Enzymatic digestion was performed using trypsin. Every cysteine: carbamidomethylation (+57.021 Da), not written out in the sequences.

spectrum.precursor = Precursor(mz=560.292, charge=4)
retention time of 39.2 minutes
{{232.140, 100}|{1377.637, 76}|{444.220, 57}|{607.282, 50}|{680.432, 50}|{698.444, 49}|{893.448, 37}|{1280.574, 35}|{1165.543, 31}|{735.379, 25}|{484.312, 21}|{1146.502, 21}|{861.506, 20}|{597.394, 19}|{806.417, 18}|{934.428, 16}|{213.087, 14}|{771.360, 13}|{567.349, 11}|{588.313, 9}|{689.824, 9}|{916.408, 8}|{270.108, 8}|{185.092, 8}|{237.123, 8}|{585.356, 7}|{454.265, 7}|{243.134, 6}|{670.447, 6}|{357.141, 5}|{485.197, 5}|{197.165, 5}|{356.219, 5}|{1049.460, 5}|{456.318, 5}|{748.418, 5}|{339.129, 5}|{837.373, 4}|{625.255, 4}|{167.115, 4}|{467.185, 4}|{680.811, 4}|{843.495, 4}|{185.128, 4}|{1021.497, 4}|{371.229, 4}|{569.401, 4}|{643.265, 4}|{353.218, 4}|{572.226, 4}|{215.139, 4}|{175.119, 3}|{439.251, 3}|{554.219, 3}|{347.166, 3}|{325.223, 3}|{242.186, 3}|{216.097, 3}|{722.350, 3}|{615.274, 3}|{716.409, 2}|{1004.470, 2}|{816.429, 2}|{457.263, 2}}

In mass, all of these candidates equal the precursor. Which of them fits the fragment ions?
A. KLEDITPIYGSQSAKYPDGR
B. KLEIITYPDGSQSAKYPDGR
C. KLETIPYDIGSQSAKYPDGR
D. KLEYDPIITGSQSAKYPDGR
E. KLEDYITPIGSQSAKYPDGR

Best fit: B

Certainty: near certain, 99%
Interpreted peaks:
175.12  y1
185.09  internal PD-CO
213.09  internal PD
215.14  internal IT
216.10  internal SQ
232.14  y2
242.19  b2
243.13  internal LE
270.11  internal PDG
347.17  y3
353.22  b3-H2O
356.22  internal LEI
357.14  internal PDGS
371.23  b3
444.22  y4
456.32  a4
457.26  internal EIIT
484.31  b4
485.20  internal PDGSQ
569.40  a5
572.23  internal PDGSQS
597.39  b5
607.28  y5
670.45  a6
680.43  b6-H2O
680.81  y13-NH3^2
698.44  b6
735.38  y6
806.42  y7
816.43  b15^2
843.50  b7-H2O
861.51  b7
893.45  y8
1004.47  y9-NH3
1021.50  y9
1280.57  y12
1377.64  y13